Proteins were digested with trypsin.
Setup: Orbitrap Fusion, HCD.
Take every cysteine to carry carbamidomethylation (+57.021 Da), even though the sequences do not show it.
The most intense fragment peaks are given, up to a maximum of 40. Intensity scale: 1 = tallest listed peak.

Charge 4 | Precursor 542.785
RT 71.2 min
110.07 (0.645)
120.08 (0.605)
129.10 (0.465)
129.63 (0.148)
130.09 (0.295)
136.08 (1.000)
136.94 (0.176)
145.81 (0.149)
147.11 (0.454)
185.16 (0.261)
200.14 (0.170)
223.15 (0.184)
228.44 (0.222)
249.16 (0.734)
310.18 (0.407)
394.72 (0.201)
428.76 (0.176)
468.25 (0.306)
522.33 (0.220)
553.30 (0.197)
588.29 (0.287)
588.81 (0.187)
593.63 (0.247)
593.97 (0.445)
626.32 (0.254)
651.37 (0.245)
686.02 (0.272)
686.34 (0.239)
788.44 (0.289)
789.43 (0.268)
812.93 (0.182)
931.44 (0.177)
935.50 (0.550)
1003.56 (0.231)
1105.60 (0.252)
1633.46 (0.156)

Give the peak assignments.
136.08: Imm-Y | 249.16: a2 | 110.07: Imm-H | 120.08: Imm-F | 935.50: y7 | 129.10: y1-H2O | 147.11: y1 | 593.97: y15 3+ isotope | 310.18: y2 | 468.25: y7 2+ | 130.09: y1-NH3 | 1105.60: y9 | 593.63: y15 3+ | 651.37: y5 | 394.72: y6 2+ | 553.30: y9 2+

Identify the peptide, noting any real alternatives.
IYIHSYNTAAVFHELVYK
Confidence: secure
Competing matches: none in contention

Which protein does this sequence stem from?
Serine/threonine-protein kinase TBK1 (Tbk1, D4A7D3), residues 324 to 341.

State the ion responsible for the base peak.
m/z 136.08, ion Imm-Y, the immonium ion of tyrosine.

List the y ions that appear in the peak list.
y1, y2, y5, y6, y7, y9 and y15.